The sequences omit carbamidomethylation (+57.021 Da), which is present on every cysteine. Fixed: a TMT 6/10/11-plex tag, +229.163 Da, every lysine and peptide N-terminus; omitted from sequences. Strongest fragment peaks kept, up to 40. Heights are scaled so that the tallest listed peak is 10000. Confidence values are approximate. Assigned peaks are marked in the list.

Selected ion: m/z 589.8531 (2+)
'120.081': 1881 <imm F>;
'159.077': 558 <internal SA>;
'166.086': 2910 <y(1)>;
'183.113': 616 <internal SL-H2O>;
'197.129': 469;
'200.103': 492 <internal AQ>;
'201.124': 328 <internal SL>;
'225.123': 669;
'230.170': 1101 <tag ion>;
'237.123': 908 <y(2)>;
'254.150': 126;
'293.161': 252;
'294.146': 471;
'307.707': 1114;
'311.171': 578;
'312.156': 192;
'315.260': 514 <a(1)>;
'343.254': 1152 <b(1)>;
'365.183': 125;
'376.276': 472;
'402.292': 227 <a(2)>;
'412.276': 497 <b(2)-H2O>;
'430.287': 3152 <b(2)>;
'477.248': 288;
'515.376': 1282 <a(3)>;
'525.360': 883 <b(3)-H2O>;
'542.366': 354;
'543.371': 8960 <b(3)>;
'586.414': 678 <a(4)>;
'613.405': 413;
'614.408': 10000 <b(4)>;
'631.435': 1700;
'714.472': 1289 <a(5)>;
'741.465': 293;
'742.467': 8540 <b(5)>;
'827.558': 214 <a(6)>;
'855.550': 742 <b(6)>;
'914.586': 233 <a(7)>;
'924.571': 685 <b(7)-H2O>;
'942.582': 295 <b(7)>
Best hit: LSLAQLSAF (high, 99%)
Modified residues: only the fixed ones; Chemical formula: C52[13C]4H92N11[15N]O15; Monoisotopic mass: 1177.6910 Da; Mass error: +0.6 ppm; Share of listed intensity explained: 86%; Taxon: Homo sapiens; Order not shown by the fragments: none

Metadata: Material from Homo sapiens was analysed. Sample details: material: lung tissue; clinical group: never-smoker lung adenocarcinoma without EGFR or ALK alteration; extract: tryptic peptides, high-pH reversed-phase fraction, global proteome; fraction: 23. Proteins were proteolysed with trypsin. The fragmentation method was HCD, and the measurements were made on Q Exactive.